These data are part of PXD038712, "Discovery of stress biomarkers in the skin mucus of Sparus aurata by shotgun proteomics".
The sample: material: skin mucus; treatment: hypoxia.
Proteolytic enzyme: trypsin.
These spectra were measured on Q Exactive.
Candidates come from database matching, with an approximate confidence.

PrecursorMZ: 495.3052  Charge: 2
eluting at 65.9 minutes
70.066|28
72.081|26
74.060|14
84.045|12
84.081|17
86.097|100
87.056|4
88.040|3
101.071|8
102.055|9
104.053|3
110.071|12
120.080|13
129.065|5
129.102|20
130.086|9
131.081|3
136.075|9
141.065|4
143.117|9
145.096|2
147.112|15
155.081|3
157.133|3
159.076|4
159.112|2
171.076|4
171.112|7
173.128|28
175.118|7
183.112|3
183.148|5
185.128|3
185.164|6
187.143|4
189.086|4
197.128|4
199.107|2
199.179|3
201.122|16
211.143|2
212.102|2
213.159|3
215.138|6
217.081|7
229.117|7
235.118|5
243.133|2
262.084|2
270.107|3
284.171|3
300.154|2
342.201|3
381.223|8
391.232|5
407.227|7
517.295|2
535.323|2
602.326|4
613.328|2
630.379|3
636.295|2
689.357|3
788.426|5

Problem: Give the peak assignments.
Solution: y1+ +K = 147.11; y3+ +PY = 407.23; y4+ +K = 535.32; b2+ +LD = 229.12; b3+ +L = 342.20; y1-H2O+ = 129.10; y1-NH3+ = 130.09; a2+ = 201.12; P immonium = 70.07; K-NH3 immonium = 84.08; L/I immonium = 86.10; D immonium = 88.04; Y immonium = 136.08

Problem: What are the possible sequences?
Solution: LDLLKPYK
Estimated probability: 98%

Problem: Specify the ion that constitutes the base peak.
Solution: Peak at m/z 86.097, assigned L/I immonium: the immonium ion of leucine or isoleucine.